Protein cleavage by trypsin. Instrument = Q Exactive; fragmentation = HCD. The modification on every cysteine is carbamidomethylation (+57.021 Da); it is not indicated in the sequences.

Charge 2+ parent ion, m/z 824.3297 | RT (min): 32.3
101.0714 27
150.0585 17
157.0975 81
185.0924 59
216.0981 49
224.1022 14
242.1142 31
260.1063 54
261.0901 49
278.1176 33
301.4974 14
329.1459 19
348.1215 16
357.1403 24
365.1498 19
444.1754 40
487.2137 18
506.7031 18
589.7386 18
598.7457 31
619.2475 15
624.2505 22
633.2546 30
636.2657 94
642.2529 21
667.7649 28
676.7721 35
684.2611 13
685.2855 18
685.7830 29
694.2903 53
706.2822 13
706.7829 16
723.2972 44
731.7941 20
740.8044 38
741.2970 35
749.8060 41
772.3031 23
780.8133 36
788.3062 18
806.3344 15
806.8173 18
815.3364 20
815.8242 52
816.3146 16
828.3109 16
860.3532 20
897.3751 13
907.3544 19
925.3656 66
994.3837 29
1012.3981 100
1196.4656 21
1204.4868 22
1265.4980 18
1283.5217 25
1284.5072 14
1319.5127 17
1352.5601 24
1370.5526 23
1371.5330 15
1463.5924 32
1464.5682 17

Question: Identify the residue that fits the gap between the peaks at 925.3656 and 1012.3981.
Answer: That is a gap of 87.0325, so it matches serine (S) (residue mass 87.0320).

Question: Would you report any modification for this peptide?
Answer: Modifications to report: none.

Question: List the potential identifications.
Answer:
1. SPGSDSEQHSPSSSQM [0.99]

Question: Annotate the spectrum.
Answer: 150.0585 y1; 278.1176 y2; 365.1498 y3; 636.2657 y6; 723.2972 y7; 860.3532 y8; 1204.4868 y11; 1319.5127 y12; 780.8133 y15(2+); 185.0924 b2; 242.1142 b3; 329.1459 b4; 444.1754 b5; 788.3062 b8; 925.3656 b9; 1012.3981 b10; 506.7031 b10(2+); 598.7457 b12(2+); 1283.5217 b13; 1370.5526 b14; 685.7830 b14(2+); 749.8060 b15(2+); 260.1063 y2-18; 261.0901 y2-17; 348.1215 y3-17; 772.3031 y15-17(2+); 224.1022 b3-18; 907.3544 b9-18; 994.3837 b10-18; 589.7386 b12-18(2+); 1265.4980 b13-18; 633.2546 b13-18(2+); 676.7721 b14-18(2+); 740.8044 b15-18(2+); 741.2970 b15-17(2+); 157.0975 a2; 897.3751 a9; 815.8242 prec-17(2+); 216.0981 int SQ; 357.1403 int PGSD; 487.2137 int PSSSQ; 101.0714 imm Q